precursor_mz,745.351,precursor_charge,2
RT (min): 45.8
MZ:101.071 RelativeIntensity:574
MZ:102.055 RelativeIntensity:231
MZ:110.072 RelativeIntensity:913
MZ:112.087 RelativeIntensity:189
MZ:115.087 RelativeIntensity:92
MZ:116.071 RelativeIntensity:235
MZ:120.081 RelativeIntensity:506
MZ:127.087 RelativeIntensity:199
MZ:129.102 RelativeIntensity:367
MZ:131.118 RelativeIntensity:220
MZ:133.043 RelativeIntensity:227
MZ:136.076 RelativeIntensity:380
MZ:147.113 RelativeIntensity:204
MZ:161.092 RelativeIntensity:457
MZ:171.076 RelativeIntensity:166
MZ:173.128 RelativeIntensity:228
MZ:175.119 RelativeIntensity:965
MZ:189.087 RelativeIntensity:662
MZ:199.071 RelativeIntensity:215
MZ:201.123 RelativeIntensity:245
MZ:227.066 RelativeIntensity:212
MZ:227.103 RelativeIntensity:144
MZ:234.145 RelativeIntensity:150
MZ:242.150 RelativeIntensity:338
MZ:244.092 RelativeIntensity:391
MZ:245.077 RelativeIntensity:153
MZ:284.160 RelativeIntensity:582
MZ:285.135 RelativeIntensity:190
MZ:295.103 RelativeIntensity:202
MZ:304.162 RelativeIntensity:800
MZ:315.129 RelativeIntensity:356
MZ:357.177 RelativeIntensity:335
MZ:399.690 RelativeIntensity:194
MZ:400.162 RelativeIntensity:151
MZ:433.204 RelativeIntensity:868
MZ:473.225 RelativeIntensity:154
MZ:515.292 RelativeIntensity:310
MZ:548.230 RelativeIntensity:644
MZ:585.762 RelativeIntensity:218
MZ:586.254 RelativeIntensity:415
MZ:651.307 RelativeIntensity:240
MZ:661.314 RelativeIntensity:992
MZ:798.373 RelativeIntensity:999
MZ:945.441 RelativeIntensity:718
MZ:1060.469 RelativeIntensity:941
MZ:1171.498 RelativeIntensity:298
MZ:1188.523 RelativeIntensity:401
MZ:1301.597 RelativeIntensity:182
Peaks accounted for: y1+ = 175.119, y2+ = 304.162, y3+ = 433.204, y4+ = 548.230, y5+ = 661.314, y6+ = 798.373, y6++ = 399.690, y7+ = 945.441, y7++ = 473.225, y8+ = 1060.469, y9+ = 1188.523, y10++ = 651.307, b2+ = 189.087, y9-NH3+ = 1171.498, y9-H2O++ = 585.762, y9-NH3++ = 586.254, b2-H2O+ = 171.076, b3-H2O+ = 284.160, a2+ = 161.092, int SL-CO = 173.128, int SL = 201.123, int DE-H2O = 227.066, int LQ = 242.150, int QD = 244.092, int DE = 245.077, int FH = 285.135, int LQD = 357.177, int DFH = 400.162, Imm-Q = 101.071, Imm-E = 102.055, Imm-H = 110.072, Imm-R-NH3 = 112.087, Imm-F = 120.081
Best hit: TSLQDFHLDEER
Est. probability: 99%
Modifications: none; Formula: C63H96N18O24; Calculated mass: 1488.6845 Da; Share of listed intensity explained: 82%; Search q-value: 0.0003

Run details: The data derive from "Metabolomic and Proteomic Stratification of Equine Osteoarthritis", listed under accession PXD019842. Organism of origin: Equus caballus. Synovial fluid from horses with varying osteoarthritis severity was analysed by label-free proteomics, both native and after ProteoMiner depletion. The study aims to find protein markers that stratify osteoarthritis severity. Experimental condition: material: synovial fluid; extract: ProteoMiner depleted. The peptides result from digestion with trypsin. Instrument used: Q Exactive.